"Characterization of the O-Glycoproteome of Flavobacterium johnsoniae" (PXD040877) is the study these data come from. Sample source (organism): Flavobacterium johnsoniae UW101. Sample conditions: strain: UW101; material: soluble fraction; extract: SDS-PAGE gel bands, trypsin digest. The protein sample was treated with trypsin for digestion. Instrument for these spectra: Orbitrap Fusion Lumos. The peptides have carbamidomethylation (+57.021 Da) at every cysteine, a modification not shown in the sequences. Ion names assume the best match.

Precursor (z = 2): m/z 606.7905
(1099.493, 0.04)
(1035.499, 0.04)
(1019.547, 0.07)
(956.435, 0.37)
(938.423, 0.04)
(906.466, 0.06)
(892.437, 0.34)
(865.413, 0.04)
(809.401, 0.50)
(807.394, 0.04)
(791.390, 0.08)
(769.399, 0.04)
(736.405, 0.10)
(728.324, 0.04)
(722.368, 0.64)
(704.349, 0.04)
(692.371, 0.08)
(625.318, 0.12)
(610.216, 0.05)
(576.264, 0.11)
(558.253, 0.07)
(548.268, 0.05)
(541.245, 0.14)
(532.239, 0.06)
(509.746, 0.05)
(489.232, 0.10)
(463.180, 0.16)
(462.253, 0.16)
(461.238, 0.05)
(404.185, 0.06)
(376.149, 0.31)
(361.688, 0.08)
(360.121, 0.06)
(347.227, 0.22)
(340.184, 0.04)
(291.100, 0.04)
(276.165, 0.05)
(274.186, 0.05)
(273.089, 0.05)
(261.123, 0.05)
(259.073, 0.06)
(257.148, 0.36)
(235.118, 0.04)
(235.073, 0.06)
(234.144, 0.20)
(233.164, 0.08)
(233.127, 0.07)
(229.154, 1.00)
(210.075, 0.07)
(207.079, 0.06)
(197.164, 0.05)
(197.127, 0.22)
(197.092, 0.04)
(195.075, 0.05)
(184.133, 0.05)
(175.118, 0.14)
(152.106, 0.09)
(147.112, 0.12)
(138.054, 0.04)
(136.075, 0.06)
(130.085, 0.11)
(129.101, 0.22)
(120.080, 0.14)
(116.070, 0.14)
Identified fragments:
y1	147.112
y2	234.144
y3	347.227
y4	462.253
y5	625.318
y6	722.368
y6++	361.688
y7	809.401
y8	956.435
y9	1099.493
b2	257.148
b3	404.185
y1-H2O	129.101
y1-NH3	130.085
y7-H2O	791.390
y8-CH4SO	892.437
y8-H2O	938.423
y9-CH4SO	1035.499
y9-H2O++	541.245
b3-CH4SO	340.184
a2	229.154
int M(+15.99)S-CO	207.079
int PY-CO	233.127
int M(+15.99)S	235.073
int PY	261.123
int E(+14.02)M(+15.99)-H2O	273.089
int E(+14.02)M(+15.99)	291.100
int PYD	376.149
int SPYD	463.180
int PYDL	489.232
int PYDLS	576.264
imm Y	136.075
Putative peptide: LE(+14.02)M(+15.99)SPYDLSK, highly likely
Theoretical neutral mass: 1211.5744 Da; Mass error: -6.5 ppm; Explained intensity: 73%; Bonds covered: 9 of 9; Source protein: Translation initiation factor IF-1 (infA, A5FN00); Protein positions: 55-64; Protein's organism: Flavobacterium johnsoniae